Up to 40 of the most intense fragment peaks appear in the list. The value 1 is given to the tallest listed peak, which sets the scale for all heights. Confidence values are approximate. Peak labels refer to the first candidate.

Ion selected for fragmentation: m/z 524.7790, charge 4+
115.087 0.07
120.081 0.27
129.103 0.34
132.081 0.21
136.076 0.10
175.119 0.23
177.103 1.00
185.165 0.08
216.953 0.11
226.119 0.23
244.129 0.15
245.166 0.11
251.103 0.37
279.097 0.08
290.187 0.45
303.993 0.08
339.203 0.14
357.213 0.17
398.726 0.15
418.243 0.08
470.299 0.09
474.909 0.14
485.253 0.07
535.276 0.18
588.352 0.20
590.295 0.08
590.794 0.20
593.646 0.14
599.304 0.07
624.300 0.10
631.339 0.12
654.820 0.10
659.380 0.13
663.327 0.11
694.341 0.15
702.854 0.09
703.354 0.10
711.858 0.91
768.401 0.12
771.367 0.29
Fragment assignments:
y1 +R: 175.119
y3 +KD: 418.243
y5 +GI: 588.352
y6 +A: 659.380
y7 2+ +H: 398.726
y10 2+ +TGD: 535.276
y11 2+ +Q: 599.304
y12 2+ +Q: 663.327
y13 2+ +P: 711.858
y13 3+: 474.909
y14 2+ +L: 768.401
y16 3+ +DK: 593.646
y17 3+ +L: 631.339
y11-H2O 2+: 590.295
y11-NH3 2+: 590.794
y12-NH3 2+: 654.820
y13-H2O 2+: 702.854
y13-NH3 2+: 703.354
a1: 177.103
a2: 290.187
internal PQ: 226.119
internal DK: 244.129
internal LPQ: 339.203
internal LDK: 357.213
internal LDKL: 470.299
imm(F): 120.081
Likeliest peptide: (cam)-FLDKLPQQTGDHAGIKDR
Estimated confidence: 0.50
Also possible: FLDK(cam)LPQQTGDHAGIKDR (0.20); FLD(cam)KLPQQTGDHAGIKDR (0.15); another sequence or form (0.15)
Positional isomers that this scan does not fully resolve.
Organism: Homo sapiens
Measured neutral mass: 2095.087 Da

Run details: Species of origin: Homo sapiens. Enzyme: trypsin. These are HCD spectra acquired on Q Exactive.